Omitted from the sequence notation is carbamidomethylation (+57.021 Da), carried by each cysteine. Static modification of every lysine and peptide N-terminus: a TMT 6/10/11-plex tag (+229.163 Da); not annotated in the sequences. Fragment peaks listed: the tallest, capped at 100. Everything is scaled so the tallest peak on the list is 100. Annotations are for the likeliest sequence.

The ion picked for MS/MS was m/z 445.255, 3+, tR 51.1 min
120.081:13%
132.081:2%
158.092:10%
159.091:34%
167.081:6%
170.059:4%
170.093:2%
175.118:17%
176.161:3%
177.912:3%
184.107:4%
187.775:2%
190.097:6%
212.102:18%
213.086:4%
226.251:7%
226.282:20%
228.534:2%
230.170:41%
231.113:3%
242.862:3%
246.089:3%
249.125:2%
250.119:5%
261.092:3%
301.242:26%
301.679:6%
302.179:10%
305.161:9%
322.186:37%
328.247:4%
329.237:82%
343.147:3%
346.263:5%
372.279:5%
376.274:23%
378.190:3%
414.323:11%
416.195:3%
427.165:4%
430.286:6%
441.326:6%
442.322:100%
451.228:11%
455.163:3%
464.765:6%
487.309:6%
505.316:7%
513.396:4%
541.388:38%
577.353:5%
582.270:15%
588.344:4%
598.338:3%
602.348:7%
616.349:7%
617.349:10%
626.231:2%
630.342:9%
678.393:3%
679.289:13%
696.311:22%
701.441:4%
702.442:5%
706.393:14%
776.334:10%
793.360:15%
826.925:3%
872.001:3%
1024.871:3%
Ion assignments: 175.118 = y1, 322.186 = y2, 451.228 = y3, 582.270 = y4, 696.311 = y5, 793.360 = y6, 329.237 = b1, 442.322 = b2, 541.388 = b3, 158.092 = y1-NH3, 305.161 = y2-NH3, 679.289 = y5-NH3, 776.334 = y6-NH3, 301.242 = a1, 414.323 = a2, 513.396 = a3, 184.107 = internal PN-CO, 212.102 = internal PN, 246.089 = internal NM, 261.092 = internal ME, 120.081 = immonium F, 230.170 = tag ion
Sequence: VIVPNMEFR (prob. 99%)
Modified residues: only the fixed ones
Monoisotopic mass: 1332.7427 Da
Matched intensity: 63%
Backbone bonds with an ion: 8 of 8
Species: Homo sapiens
Precursor neutral mass: 1332.743 Da

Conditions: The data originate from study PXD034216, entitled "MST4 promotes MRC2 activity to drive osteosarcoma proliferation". Organism of origin: Homo sapiens. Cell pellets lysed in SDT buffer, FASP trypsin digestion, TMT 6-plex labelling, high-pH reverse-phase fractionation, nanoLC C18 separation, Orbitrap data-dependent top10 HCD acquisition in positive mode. Recorded for this sample: strain: SaOS-2; material: osteosarcoma cells; tmt mix: MST4 overexpression and empty vector control, three replicates each. The protease used was trypsin. Instrument used: Orbitrap Fusion. Fragmentation used: HCD.